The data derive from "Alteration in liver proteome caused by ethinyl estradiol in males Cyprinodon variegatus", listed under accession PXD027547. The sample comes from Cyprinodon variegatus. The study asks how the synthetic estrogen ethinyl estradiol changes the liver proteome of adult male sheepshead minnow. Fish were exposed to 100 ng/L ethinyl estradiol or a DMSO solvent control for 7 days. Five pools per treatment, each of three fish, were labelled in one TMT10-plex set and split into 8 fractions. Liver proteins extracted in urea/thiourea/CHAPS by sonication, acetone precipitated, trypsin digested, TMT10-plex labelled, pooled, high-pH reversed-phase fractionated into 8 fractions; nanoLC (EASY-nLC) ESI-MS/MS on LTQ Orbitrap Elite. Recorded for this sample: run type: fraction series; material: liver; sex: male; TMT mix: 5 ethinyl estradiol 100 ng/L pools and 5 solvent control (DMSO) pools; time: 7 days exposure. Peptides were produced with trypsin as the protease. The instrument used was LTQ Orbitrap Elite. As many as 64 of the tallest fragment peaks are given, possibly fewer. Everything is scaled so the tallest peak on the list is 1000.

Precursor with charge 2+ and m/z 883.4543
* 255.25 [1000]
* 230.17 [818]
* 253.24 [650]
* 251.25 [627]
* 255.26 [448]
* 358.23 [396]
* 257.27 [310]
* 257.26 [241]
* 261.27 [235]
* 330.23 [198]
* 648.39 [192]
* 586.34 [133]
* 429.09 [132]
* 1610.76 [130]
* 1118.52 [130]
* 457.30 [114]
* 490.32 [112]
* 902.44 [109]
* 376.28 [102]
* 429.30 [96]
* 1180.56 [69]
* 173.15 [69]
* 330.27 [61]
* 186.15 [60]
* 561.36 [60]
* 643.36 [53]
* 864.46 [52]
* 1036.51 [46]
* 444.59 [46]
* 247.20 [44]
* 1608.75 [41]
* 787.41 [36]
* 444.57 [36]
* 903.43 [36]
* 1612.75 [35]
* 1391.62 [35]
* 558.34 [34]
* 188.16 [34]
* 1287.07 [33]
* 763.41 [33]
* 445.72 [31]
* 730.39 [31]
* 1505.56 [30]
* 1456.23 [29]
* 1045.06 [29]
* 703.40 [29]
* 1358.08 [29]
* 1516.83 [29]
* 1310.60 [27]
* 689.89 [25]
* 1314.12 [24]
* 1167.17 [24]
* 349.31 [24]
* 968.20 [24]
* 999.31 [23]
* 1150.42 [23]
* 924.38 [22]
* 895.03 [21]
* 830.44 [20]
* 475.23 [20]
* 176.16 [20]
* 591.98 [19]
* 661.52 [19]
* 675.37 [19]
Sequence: [+229.1629]-QVEGSGDTDSANK[+229.1629] - 99%
Modifications: a TMT 6/10/11-plex tag on the N-terminus and a TMT 6/10/11-plex tag on K13 | Formula: C66[13C]8H122N18[15N]2O29 | Precursor mass error: +2.5 ppm | Share of listed intensity explained: 37% | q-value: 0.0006 | Protein match: Ran-specific GTPase-activating protein (A0A3Q2GFB6) | Protein positions: 164-176 | Taxon: Cyprinodon variegatus | Neutral mass: 1764.894 Da | Order not fixed by the main ion series: none
Assigned peaks: cleaved tag 230.17 | b1 358.23 | a1 330.23 | y4 648.39 | b3 586.34 | b9 1118.52 | b2 457.30 | y2 490.32 | b7 902.44 | y1 376.28 | a2 429.30 | y10 1180.56 | y3 561.36 | b4 643.36 | y6 864.46 | y8 1036.51 | b6 787.41 | a3 558.34 | y5 763.41 | b5 730.39